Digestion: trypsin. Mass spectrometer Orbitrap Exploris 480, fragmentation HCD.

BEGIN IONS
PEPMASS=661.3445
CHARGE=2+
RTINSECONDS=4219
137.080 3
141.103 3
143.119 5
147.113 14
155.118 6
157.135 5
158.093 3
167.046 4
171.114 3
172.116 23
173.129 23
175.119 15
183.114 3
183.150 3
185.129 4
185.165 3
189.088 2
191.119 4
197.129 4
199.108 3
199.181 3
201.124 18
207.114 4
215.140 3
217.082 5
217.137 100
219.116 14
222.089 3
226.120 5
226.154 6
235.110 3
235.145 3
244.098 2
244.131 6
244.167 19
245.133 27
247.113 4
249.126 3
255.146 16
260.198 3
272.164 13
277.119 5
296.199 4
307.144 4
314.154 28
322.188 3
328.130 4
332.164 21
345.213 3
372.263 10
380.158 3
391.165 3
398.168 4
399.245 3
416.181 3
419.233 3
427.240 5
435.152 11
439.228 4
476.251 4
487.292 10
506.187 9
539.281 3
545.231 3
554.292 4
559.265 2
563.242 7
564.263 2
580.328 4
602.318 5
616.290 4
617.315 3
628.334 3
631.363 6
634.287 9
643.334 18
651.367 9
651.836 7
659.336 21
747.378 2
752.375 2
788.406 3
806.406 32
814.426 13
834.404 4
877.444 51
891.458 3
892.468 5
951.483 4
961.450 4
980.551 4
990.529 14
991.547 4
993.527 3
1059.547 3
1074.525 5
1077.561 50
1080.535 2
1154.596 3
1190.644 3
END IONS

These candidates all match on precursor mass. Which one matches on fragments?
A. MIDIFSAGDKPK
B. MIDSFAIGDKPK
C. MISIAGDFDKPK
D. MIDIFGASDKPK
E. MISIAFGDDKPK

E, which is MISIAFGDDKPK. Per candidate, the matched b and y ions number 8 for A, 8 for B, 13 for C, 8 for D and 15 for E.

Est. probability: 99%
Assigned peaks: 147.113 is y1, 157.135 is int IA-28, 173.129 is int IS-28, 183.114 is int IS-18, 185.129 is int IA, 191.119 is int AF-28, 201.124 is int IS, 217.137 is a2, 219.116 is int AF, 226.154 is y2-18, 244.131 is int DK, 244.167 is y2, 245.133 is b2, 272.164 is int SIA, 314.154 is b3-18, 332.164 is b3, 372.263 is y3, 391.165 is int AFGD, 416.181 is int GDDK, 419.233 is int SIAF, 427.240 is b4-18, 435.152 is int FGDD, 439.228 is y8^2+, 487.292 is y4, 539.281 is y10^2+, 602.318 is y5, 659.336 is y6, 788.406 is y7-18, 806.406 is y7, 877.444 is y8, 990.529 is y9, 1059.547 is y10-18, 1077.561 is y10, 1190.644 is y11